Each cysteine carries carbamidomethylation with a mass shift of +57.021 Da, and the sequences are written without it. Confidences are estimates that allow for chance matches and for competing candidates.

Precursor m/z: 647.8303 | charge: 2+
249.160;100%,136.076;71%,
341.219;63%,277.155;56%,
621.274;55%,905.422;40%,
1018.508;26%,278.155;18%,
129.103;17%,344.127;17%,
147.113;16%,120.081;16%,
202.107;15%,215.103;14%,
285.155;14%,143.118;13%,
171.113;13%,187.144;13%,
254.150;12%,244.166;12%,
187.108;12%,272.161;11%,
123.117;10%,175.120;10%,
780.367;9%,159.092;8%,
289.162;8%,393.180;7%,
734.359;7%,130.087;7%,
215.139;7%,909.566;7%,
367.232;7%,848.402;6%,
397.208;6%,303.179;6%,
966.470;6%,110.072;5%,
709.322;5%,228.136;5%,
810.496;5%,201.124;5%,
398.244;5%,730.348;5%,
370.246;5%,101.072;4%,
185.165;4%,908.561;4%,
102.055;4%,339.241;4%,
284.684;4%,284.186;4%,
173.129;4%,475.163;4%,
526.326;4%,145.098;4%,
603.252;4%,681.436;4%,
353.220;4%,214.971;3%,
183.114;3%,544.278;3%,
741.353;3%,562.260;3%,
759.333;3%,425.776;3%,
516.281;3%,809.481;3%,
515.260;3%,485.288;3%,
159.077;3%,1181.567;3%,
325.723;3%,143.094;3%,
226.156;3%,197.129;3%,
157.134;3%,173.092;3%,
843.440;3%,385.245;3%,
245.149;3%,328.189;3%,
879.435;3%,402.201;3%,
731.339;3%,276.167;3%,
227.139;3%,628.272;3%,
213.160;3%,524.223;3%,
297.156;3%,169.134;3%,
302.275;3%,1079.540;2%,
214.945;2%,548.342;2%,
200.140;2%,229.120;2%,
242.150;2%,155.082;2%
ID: LYIGNLPMDMK (confidence 99%)
Modifications: none; Error: -0.1 ppm; Cleavages seen: 10 of 10; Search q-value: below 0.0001; Taxon: Ectocarpus siliculosus; Order not fixed by the main ion series: none
Peak labels: 129.103 -> y1-H2O; 130.087 -> y1-NH3; 136.076 -> imm(Y); 147.113 -> y1; 200.140 -> internal-NL-CO; 228.136 -> internal-NL; 249.160 -> a2; 277.155 -> b2; 278.155 -> y2; 285.155 -> internal-IGN; 344.127 -> internal-PMD; 393.180 -> y3; 398.244 -> internal-IGNL; 524.223 -> y4; 544.278 -> b5-NH3; 621.274 -> y5; 734.359 -> y6; 848.402 -> y7; 905.422 -> y8; 1018.508 -> y9; 1181.567 -> y10
Probably mixed in: GLTIVQGLGIPPK [z=2] - 171.113 -> b2; 244.166 -> y2; 272.161 -> b3; 341.219 -> y3; 385.245 -> b4; 908.561 -> y9

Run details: This sample is of Ectocarpus siliculosus origin. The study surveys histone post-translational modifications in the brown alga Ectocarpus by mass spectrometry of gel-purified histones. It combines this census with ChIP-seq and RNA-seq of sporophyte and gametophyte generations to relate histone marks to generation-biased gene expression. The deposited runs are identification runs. Protein cleavage by trypsin. Setup: Q Exactive HF-X, HCD.